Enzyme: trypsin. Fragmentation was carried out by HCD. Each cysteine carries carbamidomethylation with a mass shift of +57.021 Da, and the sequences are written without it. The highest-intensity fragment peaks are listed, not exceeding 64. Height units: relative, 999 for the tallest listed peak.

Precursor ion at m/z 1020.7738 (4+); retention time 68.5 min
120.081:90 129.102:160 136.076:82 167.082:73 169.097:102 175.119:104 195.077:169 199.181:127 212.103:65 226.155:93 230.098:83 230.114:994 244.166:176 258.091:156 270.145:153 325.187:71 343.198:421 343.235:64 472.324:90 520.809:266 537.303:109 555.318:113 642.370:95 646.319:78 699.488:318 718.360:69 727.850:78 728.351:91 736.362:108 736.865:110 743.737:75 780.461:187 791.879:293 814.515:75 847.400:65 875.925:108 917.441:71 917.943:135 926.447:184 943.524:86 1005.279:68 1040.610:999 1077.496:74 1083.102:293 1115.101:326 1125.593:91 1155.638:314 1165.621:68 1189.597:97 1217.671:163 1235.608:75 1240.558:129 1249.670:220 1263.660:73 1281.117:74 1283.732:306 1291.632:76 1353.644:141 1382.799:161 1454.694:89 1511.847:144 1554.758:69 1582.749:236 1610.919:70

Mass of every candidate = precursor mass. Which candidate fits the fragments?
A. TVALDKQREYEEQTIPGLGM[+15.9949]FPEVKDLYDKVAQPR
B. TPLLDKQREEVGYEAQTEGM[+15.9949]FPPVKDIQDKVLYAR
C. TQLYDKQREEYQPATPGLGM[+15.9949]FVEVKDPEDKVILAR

C, i.e. TQLYDKQREEYQPATPGLGM[+15.9949]FVEVKDPEDKVILAR. Per candidate, the matched b and y ions number 1 for A, 1 for B and 26 for C.

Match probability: 99%
Fragment assignments: y(1) (175.119), y(4) (472.324), y(6) (699.488), y(7) (814.515), y(9) (1040.610), y(9) 2+ (520.809), y(10) (1155.638), y(11) (1283.732), y(11) 2+ (642.370), y(12) (1382.799), y(13) (1511.847), y(14) (1610.919), y(20) 2+ (1115.101), y(20) 3+ (743.737), y(21) 2+ (1165.621), y(23) 2+ (1249.670), b(2) (230.114), b(3) (343.198), b(10) (1291.632), b(10) 2+ (646.319), b(11) (1454.694), b(11) 2+ (727.850), b(12) (1582.749), b(12) 2+ (791.879), b(14) 2+ (875.925), b(15) 2+ (926.447), y(20)-CH4SO 2+ (1083.102), y(23)-CH4SO 2+ (1217.671), b(2)-H2O (212.103), b(3)-H2O (325.187), b(15)-H2O 2+ (917.441), b(15)-NH3 2+ (917.943), a(12) (1554.758), internal PA (169.097), internal PAT (270.145), internal PATPGL (537.303), imm. F (120.081), imm. Y (136.076), b(11) 2+ isotope (728.351)